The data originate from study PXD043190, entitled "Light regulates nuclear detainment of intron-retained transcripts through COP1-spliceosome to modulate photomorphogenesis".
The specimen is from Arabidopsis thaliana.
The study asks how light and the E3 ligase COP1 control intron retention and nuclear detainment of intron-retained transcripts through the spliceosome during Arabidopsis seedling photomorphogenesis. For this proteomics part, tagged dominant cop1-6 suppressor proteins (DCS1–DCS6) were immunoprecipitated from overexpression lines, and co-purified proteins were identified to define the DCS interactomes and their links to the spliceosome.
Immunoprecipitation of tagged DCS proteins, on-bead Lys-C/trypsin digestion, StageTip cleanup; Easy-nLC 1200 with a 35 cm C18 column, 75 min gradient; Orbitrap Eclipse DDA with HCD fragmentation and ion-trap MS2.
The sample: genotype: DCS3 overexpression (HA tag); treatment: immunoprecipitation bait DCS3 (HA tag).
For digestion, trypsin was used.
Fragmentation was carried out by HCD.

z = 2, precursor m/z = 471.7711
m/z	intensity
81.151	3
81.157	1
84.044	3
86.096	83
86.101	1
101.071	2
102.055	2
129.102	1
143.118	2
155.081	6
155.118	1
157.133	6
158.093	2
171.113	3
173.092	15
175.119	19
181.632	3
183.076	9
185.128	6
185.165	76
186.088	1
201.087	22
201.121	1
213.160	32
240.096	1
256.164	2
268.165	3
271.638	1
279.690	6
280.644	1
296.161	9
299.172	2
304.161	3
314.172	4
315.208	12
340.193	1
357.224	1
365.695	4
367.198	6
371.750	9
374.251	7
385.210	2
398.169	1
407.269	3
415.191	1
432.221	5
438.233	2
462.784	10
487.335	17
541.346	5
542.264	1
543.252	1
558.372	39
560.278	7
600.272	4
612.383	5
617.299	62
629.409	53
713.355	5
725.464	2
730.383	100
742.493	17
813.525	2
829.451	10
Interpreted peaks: {"175.119": "y1 +R", "304.161": "y2 +E", "432.221": "y3 +Q", "560.278": "y4 +Q", "280.644": "y4^2", "617.299": "y5 +G", "730.383": "y6 +L", "365.695": "y6^2", "829.451": "y7 +V", "213.160": "b2 +LV", "158.093": "y1-NH3", "415.191": "y3-NH3", "542.264": "y4-H2O", "543.252": "y4-NH3", "271.638": "y4-H2O^2", "600.272": "y5-NH3", "713.355": "y6-NH3", "185.165": "a2", "143.118": "int LG-CO", "171.113": "int LG", "186.088": "int GQ", "299.172": "int LGQ", "84.044": "immonium E-H2O", "86.096": "immonium L/I", "101.071": "immonium Q", "102.055": "immonium E"}
Best candidate: LVLGQQER, probability 0.99
Formula: C40H71N13O13
Calculated monoisotopic mass: 941.5294 Da
Intensity explained: 60%
Bond coverage: 7 of 7
Order taken from the database: none